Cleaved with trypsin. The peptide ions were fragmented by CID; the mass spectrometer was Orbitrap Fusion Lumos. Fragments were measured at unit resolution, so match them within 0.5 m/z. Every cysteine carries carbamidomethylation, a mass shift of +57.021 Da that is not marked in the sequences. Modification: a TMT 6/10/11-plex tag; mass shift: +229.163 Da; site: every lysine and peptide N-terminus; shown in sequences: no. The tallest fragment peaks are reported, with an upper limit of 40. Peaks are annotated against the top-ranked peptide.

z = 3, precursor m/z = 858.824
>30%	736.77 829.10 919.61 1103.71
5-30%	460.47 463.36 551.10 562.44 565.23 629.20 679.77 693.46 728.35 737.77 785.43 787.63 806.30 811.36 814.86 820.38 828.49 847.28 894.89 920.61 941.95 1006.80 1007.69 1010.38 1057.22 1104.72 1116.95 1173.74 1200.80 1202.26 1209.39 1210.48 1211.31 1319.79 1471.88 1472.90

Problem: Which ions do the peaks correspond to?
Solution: 460.47 y6++, 463.36 y2, 562.44 y3, 565.23 b6++, 629.20 b7++, 679.77 b8++, 693.46 y4, 736.77 b9++, 785.43 b10++, 787.63 b3, 828.49 b11++, 894.89 y14++, 919.61 y6, 920.61 y6 M+1, 941.95 b13++, 1103.71 y8, 1104.72 y8 M+1, 1116.95 y16++, 1200.80 y9-NH3, 1471.88 b9

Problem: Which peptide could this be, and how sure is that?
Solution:
1) LSKPPFQTNPSPEMVSK (99%)